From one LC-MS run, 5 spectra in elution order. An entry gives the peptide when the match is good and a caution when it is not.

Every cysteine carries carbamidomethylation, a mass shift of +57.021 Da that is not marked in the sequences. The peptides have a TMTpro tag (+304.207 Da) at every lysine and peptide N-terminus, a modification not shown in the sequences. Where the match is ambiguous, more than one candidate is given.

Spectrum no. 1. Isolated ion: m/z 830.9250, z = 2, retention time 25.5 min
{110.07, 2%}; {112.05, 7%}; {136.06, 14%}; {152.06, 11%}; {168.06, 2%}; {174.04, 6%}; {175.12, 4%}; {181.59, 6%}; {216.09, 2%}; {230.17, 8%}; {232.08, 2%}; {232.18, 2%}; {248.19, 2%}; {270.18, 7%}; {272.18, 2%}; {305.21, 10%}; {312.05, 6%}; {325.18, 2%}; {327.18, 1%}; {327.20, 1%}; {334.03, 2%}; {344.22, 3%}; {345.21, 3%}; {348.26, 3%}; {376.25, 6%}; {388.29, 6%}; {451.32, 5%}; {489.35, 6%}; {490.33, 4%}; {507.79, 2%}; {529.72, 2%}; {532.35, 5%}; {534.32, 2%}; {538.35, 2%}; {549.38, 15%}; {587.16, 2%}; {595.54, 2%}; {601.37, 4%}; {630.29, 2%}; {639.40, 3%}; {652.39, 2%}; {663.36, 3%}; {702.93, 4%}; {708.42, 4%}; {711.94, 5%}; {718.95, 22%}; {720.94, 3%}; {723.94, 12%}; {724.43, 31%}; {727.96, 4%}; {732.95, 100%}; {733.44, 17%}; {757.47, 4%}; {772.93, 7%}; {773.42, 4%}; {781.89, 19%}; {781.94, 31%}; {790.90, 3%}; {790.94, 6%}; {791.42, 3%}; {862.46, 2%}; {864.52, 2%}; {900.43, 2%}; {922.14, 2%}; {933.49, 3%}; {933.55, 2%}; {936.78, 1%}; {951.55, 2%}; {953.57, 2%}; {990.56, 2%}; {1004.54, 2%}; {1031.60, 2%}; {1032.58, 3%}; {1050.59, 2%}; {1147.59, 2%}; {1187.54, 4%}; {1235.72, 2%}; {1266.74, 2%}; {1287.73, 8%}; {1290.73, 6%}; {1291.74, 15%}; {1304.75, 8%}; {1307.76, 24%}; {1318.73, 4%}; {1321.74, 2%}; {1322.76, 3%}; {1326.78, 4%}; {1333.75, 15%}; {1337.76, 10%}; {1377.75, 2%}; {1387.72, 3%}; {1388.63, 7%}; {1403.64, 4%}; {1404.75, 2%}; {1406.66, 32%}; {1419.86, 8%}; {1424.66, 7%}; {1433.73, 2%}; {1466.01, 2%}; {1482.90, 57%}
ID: ARS[Phospho]RS[Phospho]TSK (confidence 0.85); none of these (confidence 0.15)
Theoretical neutral mass: 1659.8356 Da | Protein: Serine/arginine-rich splicing factor 4 (Srsf4, Q8VE97)
Annotated peaks:
tag ion: 305.21
a(1): 348.26
b(1): 376.25
y(1): 451.32
b(2): 532.35
y(2): 538.35
b(3)-H3PO4: 601.37
y(3): 639.40
y(4)-H3PO4: 708.42
b(4)-H3PO4: 757.47
p-H3PO4++: 781.94
y(5)-H3PO4: 864.52

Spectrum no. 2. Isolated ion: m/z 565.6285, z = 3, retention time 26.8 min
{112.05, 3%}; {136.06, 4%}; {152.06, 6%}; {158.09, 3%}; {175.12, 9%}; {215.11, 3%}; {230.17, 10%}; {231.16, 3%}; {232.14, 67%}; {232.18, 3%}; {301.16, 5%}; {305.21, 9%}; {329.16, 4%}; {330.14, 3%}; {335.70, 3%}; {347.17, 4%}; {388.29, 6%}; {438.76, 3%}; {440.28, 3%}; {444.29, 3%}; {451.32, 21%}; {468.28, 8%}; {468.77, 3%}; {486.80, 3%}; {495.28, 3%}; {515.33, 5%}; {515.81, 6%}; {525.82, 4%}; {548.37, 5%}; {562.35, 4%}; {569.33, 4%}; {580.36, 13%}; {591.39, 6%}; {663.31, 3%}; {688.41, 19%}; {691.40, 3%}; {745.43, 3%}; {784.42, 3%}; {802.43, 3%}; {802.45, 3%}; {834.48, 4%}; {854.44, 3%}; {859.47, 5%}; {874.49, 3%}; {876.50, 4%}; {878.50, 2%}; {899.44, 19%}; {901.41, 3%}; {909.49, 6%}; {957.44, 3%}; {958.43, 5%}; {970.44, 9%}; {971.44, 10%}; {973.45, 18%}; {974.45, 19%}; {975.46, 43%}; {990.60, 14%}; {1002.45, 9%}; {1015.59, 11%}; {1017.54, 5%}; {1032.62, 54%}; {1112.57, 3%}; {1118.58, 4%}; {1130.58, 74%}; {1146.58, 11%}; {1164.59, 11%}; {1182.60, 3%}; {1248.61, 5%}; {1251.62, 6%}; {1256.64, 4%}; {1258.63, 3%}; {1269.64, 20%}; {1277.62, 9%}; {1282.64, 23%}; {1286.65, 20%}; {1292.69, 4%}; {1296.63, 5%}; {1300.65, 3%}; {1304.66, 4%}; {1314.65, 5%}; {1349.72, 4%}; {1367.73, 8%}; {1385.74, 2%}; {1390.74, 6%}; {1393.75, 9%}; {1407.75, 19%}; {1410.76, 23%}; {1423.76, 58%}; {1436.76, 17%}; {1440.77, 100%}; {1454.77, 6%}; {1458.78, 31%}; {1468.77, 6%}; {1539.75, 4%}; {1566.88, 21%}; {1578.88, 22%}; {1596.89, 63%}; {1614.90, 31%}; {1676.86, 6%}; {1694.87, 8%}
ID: RASS[Phospho]GGSQEK (confidence 0.65); RAS[Phospho]SGGSQEK (confidence 0.25); none of these (confidence 0.10)
Same sequence; the site is what is uncertain.
Protein: Lysine-specific demethylase 9 (Rsbn1, Q80T69)
Annotated peaks (top candidate):
b(1)++: 231.16
tag ion: 305.21
y(1): 451.32
b(2)-NH3: 515.33
y(2)-H2O: 562.35
y(2): 580.36
a(3): 591.39
b(4)-H3PO4: 688.41
y(3)-NH3: 691.40
b(5)-H3PO4: 745.43
b(6)-H3PO4: 802.45
y(5)-H2O: 834.48
y(6): 909.49
b(7)-NH3: 970.44
b(7)-NH3 13C: 971.44
b(8)-H3PO4: 1017.54
b(9)-H3PO4: 1146.58
p: 1694.87

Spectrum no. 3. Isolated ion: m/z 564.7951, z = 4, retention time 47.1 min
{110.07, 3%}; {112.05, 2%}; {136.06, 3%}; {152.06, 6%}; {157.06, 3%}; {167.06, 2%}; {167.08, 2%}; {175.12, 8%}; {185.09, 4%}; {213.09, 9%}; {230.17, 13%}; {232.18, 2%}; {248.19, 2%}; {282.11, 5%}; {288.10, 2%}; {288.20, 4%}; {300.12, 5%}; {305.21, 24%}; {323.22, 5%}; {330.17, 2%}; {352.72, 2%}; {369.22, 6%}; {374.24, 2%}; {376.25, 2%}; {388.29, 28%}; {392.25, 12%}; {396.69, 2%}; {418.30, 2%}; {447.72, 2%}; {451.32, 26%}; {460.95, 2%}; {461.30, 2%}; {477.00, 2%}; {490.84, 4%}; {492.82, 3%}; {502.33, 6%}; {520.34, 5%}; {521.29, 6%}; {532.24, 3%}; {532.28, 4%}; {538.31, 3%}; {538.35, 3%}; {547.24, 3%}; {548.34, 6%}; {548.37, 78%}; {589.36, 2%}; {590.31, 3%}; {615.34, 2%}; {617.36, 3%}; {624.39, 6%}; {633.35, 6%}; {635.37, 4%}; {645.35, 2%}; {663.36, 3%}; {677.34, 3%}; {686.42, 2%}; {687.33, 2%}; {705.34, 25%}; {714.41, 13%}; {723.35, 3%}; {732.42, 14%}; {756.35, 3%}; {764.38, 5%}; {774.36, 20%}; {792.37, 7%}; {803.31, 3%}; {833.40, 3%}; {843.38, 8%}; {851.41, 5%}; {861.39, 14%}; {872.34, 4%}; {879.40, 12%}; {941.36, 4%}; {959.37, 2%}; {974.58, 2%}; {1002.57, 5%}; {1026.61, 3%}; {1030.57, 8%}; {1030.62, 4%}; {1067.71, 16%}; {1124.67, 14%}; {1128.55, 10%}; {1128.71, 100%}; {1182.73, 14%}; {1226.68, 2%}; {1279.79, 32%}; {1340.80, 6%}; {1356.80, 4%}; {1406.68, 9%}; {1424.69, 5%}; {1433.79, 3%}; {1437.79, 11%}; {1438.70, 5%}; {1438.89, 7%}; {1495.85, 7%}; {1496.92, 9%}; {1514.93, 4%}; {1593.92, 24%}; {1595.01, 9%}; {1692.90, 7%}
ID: SES[Phospho]DSSPDSKPK (confidence 0.90); SESDS[Phospho]SPDSKPK (confidence 0.05)
Same sequence; the site is what is uncertain.
Theoretical neutral mass: 2255.1504 Da | Protein: Serine/arginine repetitive matrix protein 2 (Srrm2, Q8BTI8)
Annotated peaks (top candidate):
int(SPD-H2O): 282.11
int(SPD): 300.12
tag ion: 305.21
b(1): 392.25
y(1): 451.32
y(3)++: 490.84
b(2): 521.29
y(2): 548.37
b(3)-H3PO4: 590.31
int(DSK-H2O): 617.36
int(DSK): 635.37
b(4)-H3PO4: 705.34
int(PDSK): 732.42
b(5)-H3PO4: 792.37
b(4): 803.31
b(5)-H2O: 872.34
b(6)-H3PO4: 879.40
b(6)-H2O: 959.37
y(4): 1067.71
y(5): 1182.73
y(6): 1279.79

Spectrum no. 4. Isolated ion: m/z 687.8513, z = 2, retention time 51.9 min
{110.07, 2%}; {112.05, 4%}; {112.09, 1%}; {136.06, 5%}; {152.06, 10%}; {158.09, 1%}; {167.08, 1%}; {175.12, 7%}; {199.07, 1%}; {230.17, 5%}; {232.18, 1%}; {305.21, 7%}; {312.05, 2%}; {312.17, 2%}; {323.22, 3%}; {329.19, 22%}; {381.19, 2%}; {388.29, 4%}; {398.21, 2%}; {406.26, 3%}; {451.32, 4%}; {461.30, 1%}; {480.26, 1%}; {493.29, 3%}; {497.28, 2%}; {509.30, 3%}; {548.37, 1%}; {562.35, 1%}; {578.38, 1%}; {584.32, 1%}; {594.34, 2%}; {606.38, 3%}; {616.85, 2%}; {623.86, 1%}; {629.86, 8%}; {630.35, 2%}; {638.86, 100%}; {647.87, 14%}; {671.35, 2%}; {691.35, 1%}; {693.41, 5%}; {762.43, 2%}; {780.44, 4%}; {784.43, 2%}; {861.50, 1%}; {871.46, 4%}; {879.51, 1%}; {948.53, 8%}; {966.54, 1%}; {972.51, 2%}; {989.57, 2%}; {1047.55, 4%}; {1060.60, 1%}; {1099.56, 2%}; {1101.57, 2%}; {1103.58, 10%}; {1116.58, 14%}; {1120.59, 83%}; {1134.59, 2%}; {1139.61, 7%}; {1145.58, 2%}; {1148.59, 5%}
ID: TSLSSVS[Phospho]PGR (confidence 0.99)
Theoretical neutral mass: 1373.6877 Da | Protein: E3 ubiquitin-protein ligase Topors (Topors, Q80Z37)
Annotated peaks:
immonium R-NH3: 112.09
y(1)-NH3: 158.09
y(1): 175.12
tag ion: 305.21
y(3)-NH3: 312.17
y(3): 329.19
y(4)-H3PO4: 398.21
b(1): 406.26
b(2): 493.29
y(5)-H3PO4: 497.28
a(3): 578.38
y(6)-H3PO4: 584.32
b(3): 606.38
p-H3PO4++: 638.86
y(7)-H3PO4: 671.35
b(4): 693.41
b(5)-H2O: 762.43
b(5): 780.44
y(8)-H3PO4: 784.43
b(6)-H2O: 861.50
y(9)-H3PO4: 871.46
b(6): 879.51
b(7)-H3PO4: 948.53

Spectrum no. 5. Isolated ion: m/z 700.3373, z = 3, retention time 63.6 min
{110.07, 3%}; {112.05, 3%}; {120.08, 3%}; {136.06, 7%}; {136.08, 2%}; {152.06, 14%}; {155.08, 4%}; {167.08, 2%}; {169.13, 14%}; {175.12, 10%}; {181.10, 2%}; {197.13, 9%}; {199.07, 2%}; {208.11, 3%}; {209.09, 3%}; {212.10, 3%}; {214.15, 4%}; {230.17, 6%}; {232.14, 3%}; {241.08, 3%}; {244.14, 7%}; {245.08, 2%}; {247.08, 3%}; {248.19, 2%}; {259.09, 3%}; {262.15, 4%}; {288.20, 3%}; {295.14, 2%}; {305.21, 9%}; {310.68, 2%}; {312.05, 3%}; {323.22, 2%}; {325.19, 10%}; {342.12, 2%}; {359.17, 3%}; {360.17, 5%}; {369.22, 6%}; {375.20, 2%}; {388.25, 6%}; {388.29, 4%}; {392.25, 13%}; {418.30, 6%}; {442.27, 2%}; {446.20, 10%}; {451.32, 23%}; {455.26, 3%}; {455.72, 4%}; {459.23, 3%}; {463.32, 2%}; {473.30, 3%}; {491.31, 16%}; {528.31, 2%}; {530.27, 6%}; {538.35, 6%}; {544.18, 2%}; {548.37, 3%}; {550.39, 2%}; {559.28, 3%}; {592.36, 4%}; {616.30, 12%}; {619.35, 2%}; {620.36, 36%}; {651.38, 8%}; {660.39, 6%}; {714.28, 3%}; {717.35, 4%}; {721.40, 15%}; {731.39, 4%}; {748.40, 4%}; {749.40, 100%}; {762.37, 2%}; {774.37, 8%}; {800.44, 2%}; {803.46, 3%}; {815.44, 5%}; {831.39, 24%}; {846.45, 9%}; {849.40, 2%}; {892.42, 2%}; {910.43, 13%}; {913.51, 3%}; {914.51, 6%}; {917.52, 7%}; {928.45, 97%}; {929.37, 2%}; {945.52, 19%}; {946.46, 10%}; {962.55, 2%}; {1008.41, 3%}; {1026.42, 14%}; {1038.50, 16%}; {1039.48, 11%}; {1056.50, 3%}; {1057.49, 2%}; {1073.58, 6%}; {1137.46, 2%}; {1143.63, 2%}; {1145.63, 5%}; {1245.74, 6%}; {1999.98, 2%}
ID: SVEEPVQPGGTGLSDS[Phospho]R (confidence 0.95)
Theoretical neutral mass: 2097.9904 Da | Protein: Kinesin light chain (Klc2, Q91YS4)
Annotated peaks:
int(PG): 155.08
int(PV-CO): 169.13
y(1): 175.12
int(PV): 197.13
int(PGG): 212.10
int(EE-H2O): 241.08
y(2)-H3PO4: 244.14
int(EE): 259.09
tag ion: 305.21
int(PVQ): 325.19
y(2): 342.12
y(3)-H3PO4: 359.17
b(1): 392.25
y(4)-H3PO4: 446.20
a(2): 463.32
b(2)-H2O: 473.30
b(2): 491.31
y(4): 544.18
y(5)-H3PO4: 559.28
a(3): 592.36
y(6)-H3PO4: 616.30
b(3): 620.36
y(6): 714.28
y(7)-H3PO4: 717.35
a(4): 721.40
b(4)-H2O: 731.39
b(4): 749.40
y(8)-H3PO4: 774.37
y(9)-H3PO4: 831.39
b(5): 846.45
a(6): 917.52
y(10)-H3PO4: 928.45
y(9): 929.37
b(6): 945.52
y(10)-H2O: 1008.41
y(10): 1026.42
y(11)-H3PO4: 1056.50
b(7): 1073.58
y(11)-NH3: 1137.46

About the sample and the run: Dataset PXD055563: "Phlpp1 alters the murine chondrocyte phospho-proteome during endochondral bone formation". Species sampled: Mus musculus. Sample details: material: chondrocytes; extract: phosphopeptide enriched (Fe-NTA); fraction: 07. Peptides were produced with trypsin as the protease. These spectra were measured on Orbitrap Fusion Lumos.